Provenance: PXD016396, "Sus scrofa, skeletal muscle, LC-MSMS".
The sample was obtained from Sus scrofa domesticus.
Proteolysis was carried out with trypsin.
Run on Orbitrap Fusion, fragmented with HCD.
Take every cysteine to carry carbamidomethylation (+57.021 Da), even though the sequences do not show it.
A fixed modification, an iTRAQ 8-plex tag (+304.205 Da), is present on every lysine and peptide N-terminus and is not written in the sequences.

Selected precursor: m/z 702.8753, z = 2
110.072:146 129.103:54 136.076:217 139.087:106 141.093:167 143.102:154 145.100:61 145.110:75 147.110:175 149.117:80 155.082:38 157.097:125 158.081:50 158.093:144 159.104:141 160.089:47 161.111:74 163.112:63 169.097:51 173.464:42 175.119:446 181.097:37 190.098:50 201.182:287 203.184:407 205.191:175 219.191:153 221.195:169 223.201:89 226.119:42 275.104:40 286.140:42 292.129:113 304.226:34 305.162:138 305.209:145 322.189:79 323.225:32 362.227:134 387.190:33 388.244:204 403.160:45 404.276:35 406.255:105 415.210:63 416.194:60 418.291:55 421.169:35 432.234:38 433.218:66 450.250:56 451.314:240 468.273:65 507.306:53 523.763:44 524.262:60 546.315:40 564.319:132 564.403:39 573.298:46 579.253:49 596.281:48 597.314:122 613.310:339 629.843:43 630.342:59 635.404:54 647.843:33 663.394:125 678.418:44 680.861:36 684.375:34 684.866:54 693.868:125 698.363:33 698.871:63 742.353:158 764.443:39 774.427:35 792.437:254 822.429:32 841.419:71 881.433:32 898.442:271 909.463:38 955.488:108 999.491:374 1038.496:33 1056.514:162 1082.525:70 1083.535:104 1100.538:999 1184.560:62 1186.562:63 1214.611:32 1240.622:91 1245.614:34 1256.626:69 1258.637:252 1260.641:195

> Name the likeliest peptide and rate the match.
TTGVEYQFR (high, 99%)

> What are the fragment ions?
175.119 (y1), 322.189 (y2), 450.250 (y3), 613.310 (y4), 742.353 (y5), 841.419 (y6), 898.442 (y7), 999.491 (y8), 406.255 (b1), 507.306 (b2), 564.319 (b3), 663.394 (b4), 792.437 (b5), 955.488 (b6), 158.093 (y1-NH3), 305.162 (y2-NH3), 432.234 (y3-H2O), 433.218 (y3-NH3), 596.281 (y4-NH3), 546.315 (b3-H2O), 774.427 (b5-H2O), 635.404 (a4), 764.443 (a5), 693.868 (prec-H2O++), 286.140 (internal-GVE), 387.190 (internal-TGVE), 403.160 (internal-EYQ-H2O), 421.169 (internal-EYQ), 136.076 (immonium Y)

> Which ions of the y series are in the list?
y1, y2, y3, y4, y5, y6, y7 and y8.